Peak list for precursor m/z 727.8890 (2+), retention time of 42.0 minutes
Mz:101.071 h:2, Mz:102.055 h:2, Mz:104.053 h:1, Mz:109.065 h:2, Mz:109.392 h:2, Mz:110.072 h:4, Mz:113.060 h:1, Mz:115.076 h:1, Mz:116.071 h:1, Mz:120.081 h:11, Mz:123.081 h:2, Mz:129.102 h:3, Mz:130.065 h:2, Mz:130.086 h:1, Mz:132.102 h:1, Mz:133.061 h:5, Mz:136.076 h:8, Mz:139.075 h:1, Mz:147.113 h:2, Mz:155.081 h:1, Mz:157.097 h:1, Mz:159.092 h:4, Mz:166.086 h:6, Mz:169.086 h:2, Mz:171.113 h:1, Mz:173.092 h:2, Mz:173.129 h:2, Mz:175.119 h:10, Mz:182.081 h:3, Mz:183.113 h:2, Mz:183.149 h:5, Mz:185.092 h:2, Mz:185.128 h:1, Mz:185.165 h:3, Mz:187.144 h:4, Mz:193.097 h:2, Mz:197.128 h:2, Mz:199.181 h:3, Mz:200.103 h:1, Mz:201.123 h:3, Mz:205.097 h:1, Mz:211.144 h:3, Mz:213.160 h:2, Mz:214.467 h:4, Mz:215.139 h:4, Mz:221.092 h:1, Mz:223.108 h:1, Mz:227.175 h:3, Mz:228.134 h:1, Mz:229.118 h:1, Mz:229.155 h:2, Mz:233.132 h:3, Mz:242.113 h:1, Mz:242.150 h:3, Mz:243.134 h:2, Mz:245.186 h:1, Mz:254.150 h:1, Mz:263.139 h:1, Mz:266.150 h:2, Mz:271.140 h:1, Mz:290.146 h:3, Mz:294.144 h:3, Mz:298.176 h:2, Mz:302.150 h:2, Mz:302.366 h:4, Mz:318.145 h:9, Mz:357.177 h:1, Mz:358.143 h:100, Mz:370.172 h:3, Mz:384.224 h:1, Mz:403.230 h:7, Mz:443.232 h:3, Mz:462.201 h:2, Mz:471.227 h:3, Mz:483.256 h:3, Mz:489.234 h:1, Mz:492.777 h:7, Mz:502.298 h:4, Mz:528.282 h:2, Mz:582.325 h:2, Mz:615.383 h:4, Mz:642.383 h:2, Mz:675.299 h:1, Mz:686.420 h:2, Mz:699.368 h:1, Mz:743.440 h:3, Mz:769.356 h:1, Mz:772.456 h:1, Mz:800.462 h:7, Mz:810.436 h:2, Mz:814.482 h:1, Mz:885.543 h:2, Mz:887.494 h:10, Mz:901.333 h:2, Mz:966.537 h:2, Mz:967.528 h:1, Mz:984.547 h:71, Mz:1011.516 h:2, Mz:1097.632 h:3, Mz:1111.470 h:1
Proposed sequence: [Gln->pyro-Glu]-QVM[Oxidation]LPSGGALVIDR
Probability: 99%
Mods: cyclisation to pyroglutamate on the N-terminus and oxidation on M3 | Error: +2.4 ppm | Matched intensity: 65% | Bond coverage: 11 of 13 | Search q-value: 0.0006
Assigned peaks: 175.119 = y1, 290.146 = y2, 403.230 = y3, 502.298 = y4, 615.383 = y5, 686.420 = y6, 743.440 = y7, 800.462 = y8, 887.494 = y9, 984.547 = y10, 492.777 = y10^2, 1097.632 = y11, 358.143 = b3, 471.227 = b4, 769.356 = b8, 966.537 = y10-H2O, 967.528 = y10-NH3, 193.097 = b2-H2O, 294.144 = b3-CH4SO, 183.113 = a2, 443.232 = a4, 157.097 = PS-CO internal, 183.149 = LP-CO internal, 185.092 = PS internal, 185.128 = AL internal, 185.165 = LV-CO internal, 201.123 = ID-CO internal, 211.144 = LP internal, 213.160 = LV internal, 229.118 = ID internal, 242.113 = PSG internal, 242.150 = GAL internal, 298.176 = LPS internal, 370.172 = PSGGA internal, 483.256 = PSGGAL internal, 101.071 = immonium Q, 104.053 = immonium M

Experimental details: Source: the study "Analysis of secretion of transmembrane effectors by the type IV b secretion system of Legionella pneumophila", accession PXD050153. The sample material stems from Legionella pneumophila. For digestion, trypsin was used. The mass spectrometer used was Q Exactive, with HCD as the fragmentation method.